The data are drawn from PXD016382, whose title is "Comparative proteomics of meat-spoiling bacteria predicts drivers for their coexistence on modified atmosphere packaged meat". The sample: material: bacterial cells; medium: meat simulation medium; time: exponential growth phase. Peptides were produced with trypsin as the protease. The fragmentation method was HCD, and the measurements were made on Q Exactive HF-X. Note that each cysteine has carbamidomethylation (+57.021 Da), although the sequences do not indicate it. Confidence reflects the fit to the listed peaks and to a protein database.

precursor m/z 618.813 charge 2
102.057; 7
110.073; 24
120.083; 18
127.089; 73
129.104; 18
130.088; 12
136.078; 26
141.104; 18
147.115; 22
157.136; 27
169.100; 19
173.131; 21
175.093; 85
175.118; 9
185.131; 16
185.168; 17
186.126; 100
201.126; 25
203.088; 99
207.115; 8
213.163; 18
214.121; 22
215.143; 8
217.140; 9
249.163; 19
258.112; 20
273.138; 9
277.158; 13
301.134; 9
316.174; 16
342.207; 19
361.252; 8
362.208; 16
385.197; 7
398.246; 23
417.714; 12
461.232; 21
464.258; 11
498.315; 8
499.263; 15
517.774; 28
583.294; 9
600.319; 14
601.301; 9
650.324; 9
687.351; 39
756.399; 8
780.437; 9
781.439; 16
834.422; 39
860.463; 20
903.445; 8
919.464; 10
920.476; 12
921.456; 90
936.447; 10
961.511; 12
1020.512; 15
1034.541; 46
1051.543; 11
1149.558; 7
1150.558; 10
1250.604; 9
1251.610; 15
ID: AMLSFSTHGSAK
Assignment confidence: 99%
Formula: C53H85N15O17S | Calculated monoisotopic mass: 1235.5969 Da | Share of listed intensity explained: 47% | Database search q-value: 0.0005 | Source protein: Phosphate acetyltransferase (pta, A0A1D2L2U4) | Location: 199-210 | Protein's organism: Brochothrix thermosphacta | Termini: one end was not made by the enzyme | Residues the ladder does not order: T7-H8, G9-A11
Explained peaks:
110.073 → immonium H
120.083 → immonium F
129.104 → y1-H2O
130.088 → y1-NH3
147.115 → y1
175.093 → a2
201.126 → y2-NH3
203.088 → b2
316.174 → b3
362.208 → y4
385.197 → b4-H2O
417.714 → y8^2
461.232 → y9^2
517.774 → y10^2
583.294 → y11^2
600.319 → y6
687.351 → y7
834.422 → y8
903.445 → y9-H2O
921.456 → y9
1034.541 → y10